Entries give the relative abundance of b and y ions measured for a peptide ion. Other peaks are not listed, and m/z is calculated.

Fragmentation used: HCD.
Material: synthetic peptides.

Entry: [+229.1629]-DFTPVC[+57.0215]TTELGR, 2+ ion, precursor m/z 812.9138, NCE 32
175.119 | 49 <y1+>
232.140 | 10 <y2+>
492.266 | 40 <b2+>
516.761 | 3 <y9++>
567.285 | 11 <y10++>
575.315 | 10 <y5+>
593.313 | 71 <b3+>
789.434 | 42 <b5+>
836.393 | 13 <y7+>
935.461 | 5 <y8+>
949.465 | 17 <b6+>
1032.514 | 100 <y9+>
1050.513 | 6 <b7+>
1133.562 | 29 <y10+>
1151.560 | 5 <b8+>
1280.630 | 62 <y11+>
1393.687 | 5 <b10+>
1450.708 | 19 <b11+>

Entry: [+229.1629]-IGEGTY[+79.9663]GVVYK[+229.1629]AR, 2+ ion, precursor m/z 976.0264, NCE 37
175.119 | 51 <y1+>
246.156 | 23 <y2+>
343.254 | 100 <b1+>
400.276 | 44 <b2+>
529.318 | 76 <b3+>
586.340 | 14 <b4+>
603.414 | 19 <y3+>
687.387 | 10 <b5+>
711.871 | 11 <y10++>
766.477 | 29 <y4+>
804.903 | 16 <y12++>
853.452 | 16 <b11++>
865.546 | 17 <y5+>
888.971 | 19 <b12++>
987.439 | 9 <b7+>
1021.636 | 18 <y7+>
1086.507 | 11 <b8+>
1185.575 | 8 <b9+>
1422.734 | 30 <y10+>
1608.798 | 29 <y12+>

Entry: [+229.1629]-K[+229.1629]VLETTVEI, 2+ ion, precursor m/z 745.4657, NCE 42
132.102 | 6 <y1+>
261.145 | 2 <y2+>
464.815 | 100 <b4++>
515.339 | 88 <b5++>
565.863 | 60 <b6++>
587.428 | 26 <b1+>
615.397 | 7 <b7++>
679.918 | 6 <b8++>
686.497 | 14 <b2+>
799.581 | 11 <b3+>
928.623 | 19 <b4+>
1029.671 | 11 <b5+>
1130.719 | 6 <b6+>

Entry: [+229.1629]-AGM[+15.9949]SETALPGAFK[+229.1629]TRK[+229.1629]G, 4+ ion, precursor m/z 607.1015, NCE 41
120.081 | 3 <immonium F>
301.207 | 8 <b1+>
358.229 | 8 <b2+>
433.297 | 2 <y2+>
473.966 | 35 <y9+++>
505.264 | 16 <b3+>
511.661 | 5 <y10+++>
535.340 | 1 <y11+++>
569.022 | 2 <y12+++>
592.296 | 9 <b4+>
597.890 | 2 <y6++>
661.919 | 11 <y8++>
690.446 | 3 <y4+>
710.445 | 100 <y9++>
721.339 | 7 <b5+>
766.987 | 7 <y10++>
822.386 | 8 <b6+>
853.030 | 3 <y12++>
893.424 | 11 <b7+>

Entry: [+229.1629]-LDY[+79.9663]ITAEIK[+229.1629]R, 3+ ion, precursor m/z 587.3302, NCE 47
175.119 | 58 <y1+>
266.692 | 3 <y2++>
323.234 | 16 <y3++>
343.254 | 21 <b1+>
387.755 | 4 <y4++>
423.274 | 9 <y5++>
458.281 | 100 <b2+>
473.798 | 7 <y6++>
530.340 | 2 <y7++>
532.377 | 4 <y2+>
645.461 | 6 <y3+>
651.855 | 5 <y8++>
701.311 | 44 <b3+>
709.368 | 2 <y9++>
774.503 | 3 <y4+>
814.395 | 10 <b4+>
845.541 | 6 <y5+>
915.443 | 5 <b5+>
946.588 | 11 <y6+>
986.480 | 3 <b6+>
1059.672 | 4 <y7+>
1115.522 | 3 <b7+>

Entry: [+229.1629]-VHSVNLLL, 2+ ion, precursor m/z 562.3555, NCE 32
245.186 | 4 <y2+>
326.703 | 5 <b4++>
383.724 | 100 <b5++>
440.266 | 48 <b6++>
466.298 | 3 <b2+>
496.808 | 3 <b7++>
553.330 | 2 <b3+>
652.398 | 3 <b4+>
766.441 | 6 <b5+>
879.525 | 3 <b6+>

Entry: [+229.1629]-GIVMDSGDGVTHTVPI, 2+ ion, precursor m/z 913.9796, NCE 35
229.155 | 65 <y2+>
287.192 | 13 <b1+>
400.276 | 35 <b2+>
499.344 | 48 <b3+>
630.385 | 35 <b4+>
699.848 | 81 <b12++>
745.412 | 100 <b5+>
750.372 | 100 <b13++>
799.906 | 6 <b14++>
832.444 | 16 <b6+>
889.465 | 10 <b7+>
1004.492 | 74 <b8+>
1061.513 | 77 <b9+>
1160.582 | 74 <b10+>
1261.630 | 74 <b11+>